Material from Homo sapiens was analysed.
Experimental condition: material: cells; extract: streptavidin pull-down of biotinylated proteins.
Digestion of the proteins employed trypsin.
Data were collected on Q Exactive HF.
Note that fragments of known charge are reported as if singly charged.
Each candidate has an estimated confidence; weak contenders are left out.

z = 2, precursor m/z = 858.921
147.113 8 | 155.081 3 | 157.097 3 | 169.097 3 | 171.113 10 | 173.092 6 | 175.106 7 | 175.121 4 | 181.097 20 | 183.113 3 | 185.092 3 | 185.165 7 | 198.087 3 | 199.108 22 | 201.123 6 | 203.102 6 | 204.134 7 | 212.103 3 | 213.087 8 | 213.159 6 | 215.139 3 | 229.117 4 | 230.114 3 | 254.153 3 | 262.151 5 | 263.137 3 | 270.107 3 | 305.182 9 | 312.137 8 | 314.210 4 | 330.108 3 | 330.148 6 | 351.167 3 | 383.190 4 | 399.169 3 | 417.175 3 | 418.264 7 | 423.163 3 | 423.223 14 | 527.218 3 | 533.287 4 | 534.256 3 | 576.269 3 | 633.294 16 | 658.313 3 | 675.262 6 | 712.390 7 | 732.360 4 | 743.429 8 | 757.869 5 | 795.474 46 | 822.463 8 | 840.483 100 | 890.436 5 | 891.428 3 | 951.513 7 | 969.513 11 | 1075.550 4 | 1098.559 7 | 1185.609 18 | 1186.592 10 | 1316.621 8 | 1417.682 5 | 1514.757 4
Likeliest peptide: TTPTMSEEPPLDLTGK
Est. probability: 99%
Other candidates: -
Share of listed intensity explained: 64%
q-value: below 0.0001
Precursor neutral mass: 1715.827 Da
Order taken from the database: P10-L11
Fragment ions: 147.113: y1, 204.134: y2, 305.182: y3, 418.264: y4, 533.287: y5, 743.429: y7, 840.483: y8, 969.513: y9, 1098.559: y10, 1185.609: y11, 1316.621: y12, 1417.682: y13, 1514.757: y14, 757.869: y14++, 203.102: b2, 822.463: y8-H2O, 951.513: y9-H2O, 185.092: b2-H2O, 383.190: b4-H2O, 175.106: a2, 171.113: internal-TP-CO, 181.097: internal-TP-H2O, 199.108: internal-TP, 201.123: internal-LD-CO, 215.139: internal-LT, 229.117: internal-LD, 312.137: internal-PTM-H2O, 330.148: internal-PTM, 417.175: internal-PTMS, 423.223: internal-PPLD, 675.262: internal-PTMSEE